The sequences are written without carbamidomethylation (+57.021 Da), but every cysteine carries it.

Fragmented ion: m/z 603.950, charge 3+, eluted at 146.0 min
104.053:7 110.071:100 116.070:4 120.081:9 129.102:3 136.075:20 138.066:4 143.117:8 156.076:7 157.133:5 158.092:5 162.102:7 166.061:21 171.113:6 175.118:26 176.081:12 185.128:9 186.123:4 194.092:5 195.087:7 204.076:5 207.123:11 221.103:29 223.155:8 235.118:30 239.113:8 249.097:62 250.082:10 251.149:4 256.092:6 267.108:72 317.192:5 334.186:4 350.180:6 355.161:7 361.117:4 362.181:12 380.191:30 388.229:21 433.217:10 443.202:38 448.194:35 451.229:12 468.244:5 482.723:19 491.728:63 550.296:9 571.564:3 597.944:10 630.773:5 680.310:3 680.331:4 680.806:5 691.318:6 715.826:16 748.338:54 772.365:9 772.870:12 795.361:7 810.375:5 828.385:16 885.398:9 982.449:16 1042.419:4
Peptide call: EHIAVYDPHGGMDNVR
Assignment confidence: confident
Not ruled out: none
Modified residues: none | Molecular formula: C77H116N24O25S | Explained intensity: 79% | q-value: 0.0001 | Order not shown by the fragments: E1-H2, Y6-D7, G11-D13, N14-V15
Peak assignments: {"y1": 175.118, "y3": 388.229, "y6": 691.318, "y7": 748.338, "y8": 885.398, "y8(2+)": 443.202, "y9": 982.449, "y9(2+)": 491.728, "y11(2+)": 630.773, "y12(2+)": 680.310, "y13(2+)": 715.826, "y14(2+)": 772.365, "b2": 267.108, "b3": 380.191, "b4": 451.229, "b5": 550.296, "b7": 828.385, "y1-NH3": 158.092, "y9-H2O(2+)": 482.723, "b2-H2O": 249.097, "b3-H2O": 362.181, "b4-H2O": 433.217, "b7-H2O": 810.375, "a2": 239.113, "precursor-H2O(3+)": 597.944, "internal-AV-CO": 143.117, "internal-IA-CO": 157.133, "internal-AV": 171.113, "internal-IA": 185.128, "internal-HG": 195.087, "internal-PH-CO": 207.123, "internal-HI-CO": 223.155, "internal-PH": 235.118, "internal-HI": 251.149, "internal-MDN": 361.117, "immonium M": 104.053, "immonium H": 110.071, "immonium Y": 136.075, "y12(2+)+i": 680.806, "y14(2+)+i": 772.870}

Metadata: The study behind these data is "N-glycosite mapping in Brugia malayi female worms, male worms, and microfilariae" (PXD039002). Sample from Brugia malayi. The sample: material: whole worms; time: adult male; treatment: PNGase F deglycosylation in 18O water; extract: total tryptic peptides (no enrichment). Protease for the digest: trypsin. MS instrument: Q Exactive.